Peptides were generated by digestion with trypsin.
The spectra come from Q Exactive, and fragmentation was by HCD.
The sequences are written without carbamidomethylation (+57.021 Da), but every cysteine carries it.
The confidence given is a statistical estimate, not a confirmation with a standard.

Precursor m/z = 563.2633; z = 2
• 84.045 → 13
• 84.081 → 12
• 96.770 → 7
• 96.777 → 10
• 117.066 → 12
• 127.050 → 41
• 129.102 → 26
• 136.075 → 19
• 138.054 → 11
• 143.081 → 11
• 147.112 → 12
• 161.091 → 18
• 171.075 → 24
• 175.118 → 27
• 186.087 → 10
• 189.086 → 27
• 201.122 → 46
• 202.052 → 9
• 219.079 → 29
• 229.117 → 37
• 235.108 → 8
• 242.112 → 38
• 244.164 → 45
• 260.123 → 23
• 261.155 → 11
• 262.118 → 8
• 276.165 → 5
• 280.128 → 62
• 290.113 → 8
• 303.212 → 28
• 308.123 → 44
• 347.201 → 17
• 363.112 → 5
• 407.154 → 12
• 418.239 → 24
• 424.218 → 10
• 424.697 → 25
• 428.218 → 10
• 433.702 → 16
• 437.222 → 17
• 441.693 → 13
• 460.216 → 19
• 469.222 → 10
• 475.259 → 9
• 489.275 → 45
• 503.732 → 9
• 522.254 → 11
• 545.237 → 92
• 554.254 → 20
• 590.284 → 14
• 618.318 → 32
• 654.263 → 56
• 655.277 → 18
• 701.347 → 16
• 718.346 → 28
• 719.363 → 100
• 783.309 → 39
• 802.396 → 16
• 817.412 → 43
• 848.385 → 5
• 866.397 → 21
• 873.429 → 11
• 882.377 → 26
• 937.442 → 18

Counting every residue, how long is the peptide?
The peptide has 11 residues.

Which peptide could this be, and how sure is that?
  TSAM(ox)TEAAATR - 0.99

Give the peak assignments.
imm. E-18 at 84.05; a2 at 161.09; b2-18 at 171.08; y1 at 175.12; b2 at 189.09; b3-18 at 242.11; b3 at 260.12; y2 at 276.17; y3 at 347.20; b4 at 407.15; y4 at 418.24; y8-18^2 at 424.70; y8^2 at 433.70; y9-64^2 at 437.22; y9-18^2 at 460.22; y9^2 at 469.22; y5 at 489.28; y10-18^2 at 503.73; p-18^2 at 554.25; y6 at 618.32; y7-18 at 701.35; y7 at 719.36; y8-64 at 802.40; y8-18 at 848.39; y8 at 866.40; y9 at 937.44